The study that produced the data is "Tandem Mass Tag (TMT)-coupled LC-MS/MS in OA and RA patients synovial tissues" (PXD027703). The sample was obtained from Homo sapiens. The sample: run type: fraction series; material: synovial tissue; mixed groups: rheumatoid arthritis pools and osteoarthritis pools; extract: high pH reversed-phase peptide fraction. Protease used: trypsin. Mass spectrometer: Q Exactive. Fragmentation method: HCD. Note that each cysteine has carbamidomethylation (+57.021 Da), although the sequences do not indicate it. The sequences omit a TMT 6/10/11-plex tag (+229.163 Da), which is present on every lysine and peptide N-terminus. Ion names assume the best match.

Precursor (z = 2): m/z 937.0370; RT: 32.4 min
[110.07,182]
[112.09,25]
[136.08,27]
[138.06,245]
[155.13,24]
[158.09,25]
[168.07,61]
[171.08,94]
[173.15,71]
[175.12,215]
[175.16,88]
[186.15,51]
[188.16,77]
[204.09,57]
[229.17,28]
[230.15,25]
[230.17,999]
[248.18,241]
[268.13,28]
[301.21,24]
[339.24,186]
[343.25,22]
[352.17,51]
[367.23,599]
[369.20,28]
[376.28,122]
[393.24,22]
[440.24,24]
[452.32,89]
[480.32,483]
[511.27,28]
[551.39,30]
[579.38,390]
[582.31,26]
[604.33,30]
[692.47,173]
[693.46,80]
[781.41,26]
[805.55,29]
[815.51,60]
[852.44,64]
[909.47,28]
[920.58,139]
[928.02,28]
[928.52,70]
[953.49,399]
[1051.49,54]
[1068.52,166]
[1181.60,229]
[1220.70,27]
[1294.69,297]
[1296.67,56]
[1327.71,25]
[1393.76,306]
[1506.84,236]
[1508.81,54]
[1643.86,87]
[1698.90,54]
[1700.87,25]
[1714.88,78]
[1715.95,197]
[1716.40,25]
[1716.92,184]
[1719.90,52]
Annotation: y1 +R at 175.12; y3 +GH at 369.20; y4 +A at 440.24; y5 +A at 511.27; y6 +A at 582.31; y8 +QA at 781.41; y9 +A at 852.44; y10 +T at 953.49; y11 +D at 1068.52; y12 +L at 1181.60; y13 +L at 1294.69; y14 +V at 1393.76; y15 +L at 1506.84; b1 +H at 367.23; b2 +L at 480.32; b3 +V at 579.38; b4 +L at 692.47; b5 +L at 805.55; b6 +D at 920.58; y1-NH3 at 158.09; y3-NH3 at 352.17; y11-NH3 at 1051.49; a1 at 339.24; a2 at 452.32; a3 at 551.39; precursor-H2O 2+ at 928.02; precursor-NH3 2+ at 928.52; Imm-H at 110.07; Imm-R-NH3 at 112.09; tag ion at 230.17
Best match: HLVLLDTAQAAAAGHR
ID confidence: secure
Could also be: n/a
Mods: only the fixed ones | Formula: C79[13C]4H138N25[15N]O23 | Theoretical neutral mass: 1872.0533 Da | Error: +3.3 ppm | Matched intensity: 70% | Taxon: Homo sapiens | Observed mass: 1872.059 Da